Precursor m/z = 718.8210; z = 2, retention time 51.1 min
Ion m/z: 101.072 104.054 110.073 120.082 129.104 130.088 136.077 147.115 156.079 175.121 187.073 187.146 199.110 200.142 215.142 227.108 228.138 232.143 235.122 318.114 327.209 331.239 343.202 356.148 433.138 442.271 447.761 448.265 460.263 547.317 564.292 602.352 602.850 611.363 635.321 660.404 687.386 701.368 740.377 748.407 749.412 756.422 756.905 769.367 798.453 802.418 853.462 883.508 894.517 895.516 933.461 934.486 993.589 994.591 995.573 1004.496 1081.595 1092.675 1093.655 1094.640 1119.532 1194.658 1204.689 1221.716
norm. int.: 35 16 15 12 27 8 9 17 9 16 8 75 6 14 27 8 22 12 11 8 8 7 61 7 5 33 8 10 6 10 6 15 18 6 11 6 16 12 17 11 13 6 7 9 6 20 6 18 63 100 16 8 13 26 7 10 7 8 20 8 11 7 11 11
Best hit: DAMDAMDGAVLDGR
Chance of being right: 0.90
Lower-ranked matches: none found
Modified residues: none; Formula: C56H93N17O23S2; Theoretical neutral mass: 1435.6072 Da; Error: +14.1 ppm; Intensity explained: 14%; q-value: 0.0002; Source protein: Serine/arginine-rich splicing factor 2 (SRSF2, Q01130); Protein positions: 70-83; Organism: Homo sapiens
Peaks accounted for:
Imm-M: 104.05
y1: 175.12
b2: 187.07
y2: 232.14
b3: 318.11
b4: 433.14
y4: 460.26
y7: 687.39
y8: 802.42
y9: 933.46
y10: 1004.50
y11: 1119.53

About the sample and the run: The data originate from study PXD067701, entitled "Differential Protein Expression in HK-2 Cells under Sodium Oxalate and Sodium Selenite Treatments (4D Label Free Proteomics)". In terms of species, the sample is from Homo sapiens. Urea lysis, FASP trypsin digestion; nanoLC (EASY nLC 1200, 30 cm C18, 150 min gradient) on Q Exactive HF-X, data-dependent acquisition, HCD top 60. The sample: strain: HK-2; material: cells. The enzyme used for digestion was trypsin. Fragmentation used: HCD.